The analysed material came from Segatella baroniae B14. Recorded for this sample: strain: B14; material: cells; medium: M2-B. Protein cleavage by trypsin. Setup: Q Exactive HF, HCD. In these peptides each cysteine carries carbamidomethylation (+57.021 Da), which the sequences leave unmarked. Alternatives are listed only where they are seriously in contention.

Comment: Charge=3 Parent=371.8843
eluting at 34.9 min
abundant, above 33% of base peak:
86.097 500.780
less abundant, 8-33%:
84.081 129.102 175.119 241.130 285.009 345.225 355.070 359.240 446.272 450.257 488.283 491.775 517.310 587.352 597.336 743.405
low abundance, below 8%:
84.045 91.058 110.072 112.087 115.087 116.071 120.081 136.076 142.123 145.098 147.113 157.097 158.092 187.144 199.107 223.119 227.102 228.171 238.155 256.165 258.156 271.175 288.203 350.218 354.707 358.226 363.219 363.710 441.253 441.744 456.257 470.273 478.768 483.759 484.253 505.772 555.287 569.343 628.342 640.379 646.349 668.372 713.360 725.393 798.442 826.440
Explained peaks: y1 +R = 175.119, y2 +L = 288.203, y3 +G = 345.225, y4 +T = 446.272, y5 +A = 517.310, y6 +E = 646.349, y7 +P = 743.405, y8(2+) +R = 450.257, y9(2+) +T = 500.780, b5 = 597.336, b6 +A = 668.372, b8 +TG = 826.440, y1-17 = 158.092, y2-17 = 271.175, y6-18 = 628.342, y7-18 = 725.393, y8-18(2+) = 441.253, y8-17(2+) = 441.744, y9-18(2+) = 491.775, a2 = 187.144, a5 = 569.343, a6 = 640.379, a8 = 798.442, int. PE-28 = 199.107, int. PE = 227.102, int. TR = 258.156, int. TRPE = 484.253, Imm-E-18 = 84.045, Imm-L/I = 86.097, Imm-R-17 = 112.087
Call: LTRPEATGLR
Posterior probability: 99%
Competing matches: none found
Calculated monoisotopic mass: 1112.6302 Da; Mass error: +0.8 ppm; Matched intensity: 63%; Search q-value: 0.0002; Protein match: Glyoxalase family protein (PBR_0445, D8DUG5); Protein positions: 68-77; Taxon: Segatella baroniae; Observed mass: 1112.631 Da; Residues whose order the peaks leave open: none